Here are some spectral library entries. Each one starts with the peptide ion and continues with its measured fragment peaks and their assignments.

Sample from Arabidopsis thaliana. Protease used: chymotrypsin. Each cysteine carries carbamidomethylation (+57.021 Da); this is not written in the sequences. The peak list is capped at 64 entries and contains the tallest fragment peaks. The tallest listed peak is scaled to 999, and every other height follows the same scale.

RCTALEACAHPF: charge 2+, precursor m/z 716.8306
263.1319 17
263.1403 27 y2
602.3030 20 b5
731.3514 21 b6
802.3856 34 b7
934.4171 14 a8
942.4330 14
962.4085 15 b8
1005.4529 24 a9
1033.4518 71 b9
1142.5225 90 a10
1170.5138 139 b10
1267.5668 15 b11
1285.5754 29
1415.6349 37
1432.6477 999 prec
Estimated confidence: 0.99

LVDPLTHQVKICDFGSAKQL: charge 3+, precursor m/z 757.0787
328.1889 14 b3
750.4034 27
865.4434 12 y8
1519.7894 13 b13
1630.8372 15 y14
1682.8685 13
1810.9214 16 b16
1881.9540 16 b17
1925.9530 15
1942.0250 131 y17
2010.0469 52 b18
2057.0522 137 y18
2120.0999 25 b19-H2O
2138.1116 46 b19
2156.1230 33 y19
2251.1858 50
2268.9404 12
2269.2100 999 prec
2269.3101 41
Estimated confidence: 0.99